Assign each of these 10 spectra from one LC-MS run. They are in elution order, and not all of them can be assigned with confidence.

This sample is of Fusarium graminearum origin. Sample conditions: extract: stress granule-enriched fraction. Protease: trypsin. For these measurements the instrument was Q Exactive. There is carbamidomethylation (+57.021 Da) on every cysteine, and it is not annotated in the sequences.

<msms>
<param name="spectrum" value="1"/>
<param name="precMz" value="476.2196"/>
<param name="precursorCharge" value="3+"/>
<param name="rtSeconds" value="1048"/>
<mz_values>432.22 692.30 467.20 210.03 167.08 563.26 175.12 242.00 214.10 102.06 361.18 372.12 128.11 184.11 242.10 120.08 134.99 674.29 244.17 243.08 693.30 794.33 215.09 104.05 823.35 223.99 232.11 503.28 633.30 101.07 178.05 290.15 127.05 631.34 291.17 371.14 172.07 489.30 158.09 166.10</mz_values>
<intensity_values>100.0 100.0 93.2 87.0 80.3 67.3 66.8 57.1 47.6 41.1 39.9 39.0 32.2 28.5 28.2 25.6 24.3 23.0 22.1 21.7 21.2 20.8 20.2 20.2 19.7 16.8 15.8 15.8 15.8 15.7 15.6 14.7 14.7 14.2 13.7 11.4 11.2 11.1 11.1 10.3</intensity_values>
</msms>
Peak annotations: none
Rank 1: unidentified
Measured neutral mass: 1425.637 Da
Several fragments fit a peptide of similar m/z: QMEMAADR (2+, m/z 476.20): y1 175.12, y2 290.15, y3 361.18, y4 432.22, y5 563.26, y6 692.30, y7 823.35

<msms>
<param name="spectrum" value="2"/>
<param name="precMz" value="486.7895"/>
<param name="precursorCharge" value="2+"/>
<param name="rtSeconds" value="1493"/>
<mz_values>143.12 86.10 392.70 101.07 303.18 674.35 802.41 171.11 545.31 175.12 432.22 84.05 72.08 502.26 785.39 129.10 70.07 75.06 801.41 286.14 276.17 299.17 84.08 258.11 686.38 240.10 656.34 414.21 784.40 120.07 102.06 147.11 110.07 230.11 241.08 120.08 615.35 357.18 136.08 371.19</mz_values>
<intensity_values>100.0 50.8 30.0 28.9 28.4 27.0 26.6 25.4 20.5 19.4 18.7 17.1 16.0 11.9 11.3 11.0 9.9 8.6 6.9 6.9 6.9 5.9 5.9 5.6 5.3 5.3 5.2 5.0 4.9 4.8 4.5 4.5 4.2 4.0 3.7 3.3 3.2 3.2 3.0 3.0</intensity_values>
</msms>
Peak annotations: none
Rank 1: unknown
Measured neutral mass: 971.564 Da
Several fragments fit a peptide of similar m/z: GIQELEQR (2+, m/z 486.76): b2 171.11, y1 175.12, b3 299.17, y2 303.18, y3 432.22, y4 545.31, y5 674.35, y6 802.41

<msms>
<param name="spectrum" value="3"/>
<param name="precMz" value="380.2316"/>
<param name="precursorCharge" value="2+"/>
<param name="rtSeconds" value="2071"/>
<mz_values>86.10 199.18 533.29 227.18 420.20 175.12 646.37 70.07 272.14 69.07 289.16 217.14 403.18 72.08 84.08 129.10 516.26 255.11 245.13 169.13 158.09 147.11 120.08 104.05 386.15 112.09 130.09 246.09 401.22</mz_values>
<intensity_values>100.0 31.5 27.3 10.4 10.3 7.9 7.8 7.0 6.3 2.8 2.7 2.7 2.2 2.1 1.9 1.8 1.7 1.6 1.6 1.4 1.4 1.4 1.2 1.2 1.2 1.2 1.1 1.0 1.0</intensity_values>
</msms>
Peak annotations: {"147.11": "y1 +K", "533.29": "y5", "646.37": "y6 +L", "227.18": "b2 +LL", "129.10": "y1-H2O", "130.09": "y1-NH3", "516.26": "y5-NH3", "199.18": "a2", "72.08": "imm. V", "84.08": "imm. K-NH3", "86.10": "imm. L/I"}
Rank 1: LLGVTEK, weak, 40%; or LLLDGTK, very weak, 5%; or ILSAEVK, very weak, 5%
Measured neutral mass: 758.449 Da

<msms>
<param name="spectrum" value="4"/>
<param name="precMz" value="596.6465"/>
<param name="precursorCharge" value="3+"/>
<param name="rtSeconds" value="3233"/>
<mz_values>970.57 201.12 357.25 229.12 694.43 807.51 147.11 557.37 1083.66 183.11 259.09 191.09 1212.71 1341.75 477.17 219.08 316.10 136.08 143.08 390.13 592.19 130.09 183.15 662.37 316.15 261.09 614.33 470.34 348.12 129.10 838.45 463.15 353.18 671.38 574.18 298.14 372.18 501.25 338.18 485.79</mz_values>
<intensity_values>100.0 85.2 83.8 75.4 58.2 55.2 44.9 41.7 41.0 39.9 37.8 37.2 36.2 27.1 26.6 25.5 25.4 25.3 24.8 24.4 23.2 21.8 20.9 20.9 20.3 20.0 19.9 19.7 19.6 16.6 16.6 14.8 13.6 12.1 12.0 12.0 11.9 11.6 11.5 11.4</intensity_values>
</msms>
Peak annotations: none
Rank 1: no reliable match
Measured neutral mass: 1786.918 Da

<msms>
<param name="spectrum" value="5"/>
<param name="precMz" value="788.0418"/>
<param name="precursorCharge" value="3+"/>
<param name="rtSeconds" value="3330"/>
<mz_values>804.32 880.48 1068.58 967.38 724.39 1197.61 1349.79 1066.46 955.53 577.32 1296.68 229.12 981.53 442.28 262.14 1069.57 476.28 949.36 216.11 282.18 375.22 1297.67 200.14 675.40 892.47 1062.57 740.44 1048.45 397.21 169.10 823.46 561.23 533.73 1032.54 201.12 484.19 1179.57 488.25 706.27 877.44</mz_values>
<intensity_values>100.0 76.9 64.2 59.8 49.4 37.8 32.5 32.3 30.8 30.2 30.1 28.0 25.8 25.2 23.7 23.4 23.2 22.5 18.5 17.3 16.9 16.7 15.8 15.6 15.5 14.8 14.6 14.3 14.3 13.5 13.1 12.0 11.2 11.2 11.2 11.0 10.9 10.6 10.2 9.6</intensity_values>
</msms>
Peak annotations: none
Rank 1: no reliable match
Measured neutral mass: 2361.104 Da

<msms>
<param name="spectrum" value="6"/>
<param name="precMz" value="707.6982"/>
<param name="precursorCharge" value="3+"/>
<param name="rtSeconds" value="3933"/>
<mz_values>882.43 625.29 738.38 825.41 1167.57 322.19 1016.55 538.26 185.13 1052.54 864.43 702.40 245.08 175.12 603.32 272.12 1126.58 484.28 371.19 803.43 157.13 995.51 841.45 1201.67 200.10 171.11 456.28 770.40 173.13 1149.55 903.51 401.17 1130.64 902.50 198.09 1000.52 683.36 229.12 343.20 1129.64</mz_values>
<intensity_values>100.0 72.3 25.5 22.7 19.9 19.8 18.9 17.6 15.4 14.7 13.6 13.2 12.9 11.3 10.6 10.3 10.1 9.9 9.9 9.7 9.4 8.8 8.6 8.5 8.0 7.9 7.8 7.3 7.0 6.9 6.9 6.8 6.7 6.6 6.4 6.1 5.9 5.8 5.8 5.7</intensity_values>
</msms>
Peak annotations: none
Rank 1: not identified
Measured neutral mass: 2120.073 Da

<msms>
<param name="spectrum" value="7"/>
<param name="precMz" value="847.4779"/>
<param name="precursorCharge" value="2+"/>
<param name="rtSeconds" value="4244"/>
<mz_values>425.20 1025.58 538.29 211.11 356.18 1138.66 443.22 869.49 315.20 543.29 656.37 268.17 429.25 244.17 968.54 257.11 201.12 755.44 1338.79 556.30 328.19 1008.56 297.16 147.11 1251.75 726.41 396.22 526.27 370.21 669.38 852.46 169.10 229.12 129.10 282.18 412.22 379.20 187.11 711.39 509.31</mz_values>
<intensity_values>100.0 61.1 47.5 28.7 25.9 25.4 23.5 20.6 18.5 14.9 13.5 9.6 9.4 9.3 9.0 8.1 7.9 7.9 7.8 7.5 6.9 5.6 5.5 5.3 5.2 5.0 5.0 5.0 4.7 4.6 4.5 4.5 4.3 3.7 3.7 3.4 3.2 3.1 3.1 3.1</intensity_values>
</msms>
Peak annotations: none
Rank 1: no confident match
Measured neutral mass: 1692.941 Da

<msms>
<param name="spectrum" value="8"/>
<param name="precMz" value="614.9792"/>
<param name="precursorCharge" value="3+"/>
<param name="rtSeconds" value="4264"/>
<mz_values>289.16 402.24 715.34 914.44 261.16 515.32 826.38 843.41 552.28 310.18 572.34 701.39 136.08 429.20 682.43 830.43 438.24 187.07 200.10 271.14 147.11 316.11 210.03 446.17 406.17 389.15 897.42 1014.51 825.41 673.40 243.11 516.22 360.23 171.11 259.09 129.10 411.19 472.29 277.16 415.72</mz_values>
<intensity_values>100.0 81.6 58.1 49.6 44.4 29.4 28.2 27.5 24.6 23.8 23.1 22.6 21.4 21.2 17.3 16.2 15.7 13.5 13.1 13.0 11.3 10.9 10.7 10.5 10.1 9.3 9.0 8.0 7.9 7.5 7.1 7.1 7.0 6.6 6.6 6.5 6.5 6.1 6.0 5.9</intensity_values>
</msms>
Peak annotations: none
Rank 1: unidentified
Measured neutral mass: 1841.916 Da

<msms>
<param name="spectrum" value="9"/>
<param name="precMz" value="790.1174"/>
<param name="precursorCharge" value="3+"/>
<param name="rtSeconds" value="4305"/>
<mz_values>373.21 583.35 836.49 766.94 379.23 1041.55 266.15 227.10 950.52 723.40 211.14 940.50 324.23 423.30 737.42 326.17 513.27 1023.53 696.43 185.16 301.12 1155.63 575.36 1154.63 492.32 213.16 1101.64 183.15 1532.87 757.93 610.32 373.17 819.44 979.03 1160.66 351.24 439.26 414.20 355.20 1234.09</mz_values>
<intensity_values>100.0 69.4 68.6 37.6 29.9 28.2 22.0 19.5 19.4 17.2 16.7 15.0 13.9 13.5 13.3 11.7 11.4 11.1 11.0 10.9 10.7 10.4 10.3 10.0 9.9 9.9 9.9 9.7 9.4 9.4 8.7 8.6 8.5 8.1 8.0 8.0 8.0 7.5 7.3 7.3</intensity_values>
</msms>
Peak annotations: none
Rank 1: not identified
Measured neutral mass: 2367.330 Da

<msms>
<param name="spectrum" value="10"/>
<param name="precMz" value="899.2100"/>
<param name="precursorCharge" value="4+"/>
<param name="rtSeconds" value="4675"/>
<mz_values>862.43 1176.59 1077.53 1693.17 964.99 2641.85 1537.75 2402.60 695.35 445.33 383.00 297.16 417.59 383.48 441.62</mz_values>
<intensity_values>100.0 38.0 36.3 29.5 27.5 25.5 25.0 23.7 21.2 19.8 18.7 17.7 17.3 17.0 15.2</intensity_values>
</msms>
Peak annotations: {"862.43": "y8", "1077.53": "y10 +SQ", "1176.59": "y11 +V", "695.35": "b13^2", "297.16": "int(QPA)"}
Rank 1: KDLSDGM[Oxidation]QTVANLGSGLIAGFAAAIVSQPADTMLSK, weak, 60%
Measured neutral mass: 3592.811 Da